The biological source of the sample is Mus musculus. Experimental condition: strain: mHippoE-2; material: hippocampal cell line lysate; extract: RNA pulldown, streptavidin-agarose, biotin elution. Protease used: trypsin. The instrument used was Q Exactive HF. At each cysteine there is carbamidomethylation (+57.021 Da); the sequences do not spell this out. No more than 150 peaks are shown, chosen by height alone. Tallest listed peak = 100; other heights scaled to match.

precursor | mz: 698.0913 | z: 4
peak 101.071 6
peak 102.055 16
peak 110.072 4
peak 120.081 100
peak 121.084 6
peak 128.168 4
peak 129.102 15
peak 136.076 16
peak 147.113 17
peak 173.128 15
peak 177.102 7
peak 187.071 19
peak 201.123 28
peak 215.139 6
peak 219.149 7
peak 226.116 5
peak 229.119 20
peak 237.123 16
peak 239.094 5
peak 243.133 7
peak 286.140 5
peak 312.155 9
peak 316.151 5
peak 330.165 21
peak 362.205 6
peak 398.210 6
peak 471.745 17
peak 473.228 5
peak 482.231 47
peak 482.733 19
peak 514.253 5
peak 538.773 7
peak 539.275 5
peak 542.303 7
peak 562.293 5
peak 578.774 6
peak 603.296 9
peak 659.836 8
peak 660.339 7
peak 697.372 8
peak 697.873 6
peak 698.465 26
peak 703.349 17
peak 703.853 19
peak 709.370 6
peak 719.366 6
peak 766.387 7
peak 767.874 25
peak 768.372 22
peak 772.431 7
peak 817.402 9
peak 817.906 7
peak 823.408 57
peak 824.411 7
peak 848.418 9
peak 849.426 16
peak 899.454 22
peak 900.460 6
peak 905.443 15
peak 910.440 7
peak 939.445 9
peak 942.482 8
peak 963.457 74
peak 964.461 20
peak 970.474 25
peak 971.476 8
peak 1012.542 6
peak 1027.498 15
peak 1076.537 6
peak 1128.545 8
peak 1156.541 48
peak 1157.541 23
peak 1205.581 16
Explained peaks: 147.11 y1 | 362.21 y3 | 719.37 y6 | 963.46 y8 | 482.23 y8 2+ | 1076.54 y9 | 538.77 y9 2+ | 1205.58 y10 | 603.30 y10 2+ | 659.84 y11 2+ | 703.35 y12 2+ | 767.87 y13 2+ | 817.40 y14 2+ | 910.44 y16 2+ | 562.29 b4 | 709.37 b5 | 766.39 b6 | 823.41 b7 | 970.47 b8 | 1027.50 b9 | 514.25 b9 2+ | 1156.54 b10 | 578.77 b10 2+ | 129.10 y1-H2O | 899.45 y8-CH4SO | 473.23 y8-H2O 2+ | 1012.54 y9-CH4SO | 905.44 b16-NH3 2+ | 942.48 a8 | 1128.55 a10 | 173.13 internal-SI-CO | 187.07 internal-GE | 201.12 internal-SI | 215.14 internal-IE-CO | 229.12 internal-EV | 243.13 internal-IE | 286.14 internal-GEV | 312.16 internal-ESI-H2O | 316.15 internal-VES | 330.17 internal-ESI | 102.06 imm E | 120.08 imm F | 136.08 imm Y | 121.08 imm F M+1 | 482.73 y8 2+ M+1 | 539.28 y9 2+ M+1 | 660.34 y11 2+ M+1 | 703.85 y12 2+ M+1 | 768.37 y13 2+ M+1 | 817.91 y14 2+ M+1 | 824.41 b7 M+1 | 900.46 y8-CH4SO M+1 | 964.46 y8 M+1 | 971.48 b8 M+1 | 1157.54 b10 M+1
Top hit: IREYFGGFGEVESIELPM[+15.9949]DNKTNK (confident)
Mods: oxidation on M18
Formula: C123H189N31O41S
Calculated mass: 2788.3378 Da
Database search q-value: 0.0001
Observed mass: 2788.336 Da
Order not shown by the fragments: I1-Y4, P17-M18, D19-K21, T22-N23